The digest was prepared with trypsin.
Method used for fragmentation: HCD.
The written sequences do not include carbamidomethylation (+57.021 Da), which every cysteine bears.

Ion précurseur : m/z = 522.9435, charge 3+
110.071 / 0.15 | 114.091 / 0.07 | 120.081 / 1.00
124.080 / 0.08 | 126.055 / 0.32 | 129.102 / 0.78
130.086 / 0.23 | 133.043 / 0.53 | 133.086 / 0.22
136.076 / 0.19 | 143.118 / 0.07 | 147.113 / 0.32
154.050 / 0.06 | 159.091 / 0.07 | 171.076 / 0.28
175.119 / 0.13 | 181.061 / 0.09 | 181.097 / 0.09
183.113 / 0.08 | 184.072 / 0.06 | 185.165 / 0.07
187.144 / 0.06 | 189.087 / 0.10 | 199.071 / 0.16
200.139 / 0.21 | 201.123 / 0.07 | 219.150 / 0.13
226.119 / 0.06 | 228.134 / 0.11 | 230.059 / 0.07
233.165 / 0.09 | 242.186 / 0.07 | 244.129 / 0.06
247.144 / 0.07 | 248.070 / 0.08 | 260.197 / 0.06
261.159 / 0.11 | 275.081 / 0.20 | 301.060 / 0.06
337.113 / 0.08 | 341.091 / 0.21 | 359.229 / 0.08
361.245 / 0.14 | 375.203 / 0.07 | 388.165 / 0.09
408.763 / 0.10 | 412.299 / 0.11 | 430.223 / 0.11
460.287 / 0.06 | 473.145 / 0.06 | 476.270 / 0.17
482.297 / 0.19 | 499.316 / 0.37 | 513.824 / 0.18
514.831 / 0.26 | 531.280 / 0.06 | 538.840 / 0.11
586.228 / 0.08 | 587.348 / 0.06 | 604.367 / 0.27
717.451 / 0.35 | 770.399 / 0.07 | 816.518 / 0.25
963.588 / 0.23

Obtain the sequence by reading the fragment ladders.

At charge 3+, a precursor m/z of 522.9435 gives a neutral mass of 1565.809 Da.

y series from the C-terminal end, starting value H2O + H+ (19.018):
y1 147.113: +128.095 = K
y2 260.197: +113.084 = L/I
y3 361.245: +101.048 = T
y4 476.270: +115.025 = D
y5 604.367: +128.097 = K
y6 717.451: +113.084 = L/I
y7 816.518: +99.067 = V
y8 963.588: +147.070 = F
MH+ - last y ion: 603.23 = an open gap

Partial sequence: <gap 603.23>FVLKDTLK. Leu and Ile weigh the same, so both are written L.

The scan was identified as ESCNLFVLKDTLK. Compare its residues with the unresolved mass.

603.23 = ESC[+57.0215]NL (calculated 603.232)
Calculated mass 1565.812 Da; observed 1565.809 Da.

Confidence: firm, 99%
Explained peaks:
y1 +K 147.113
y2 +L 260.197
y3 +T 361.245
y4 +D 476.270
y5 +K 604.367
y6 +L 717.451
y6++ 359.229
y7 +V 816.518
y7++ 408.763
y8 +F 963.588
y8++ 482.297
y9++ +L 538.840
y1-H2O 129.102
y1-NH3 130.086
y2-H2O 242.186
b2-H2O 199.071
b4-H2O 473.145
b5-H2O 586.228
a2 189.087
internal NLF 375.203
internal CNL 388.165
immonium F 120.081
immonium C(cam) 133.043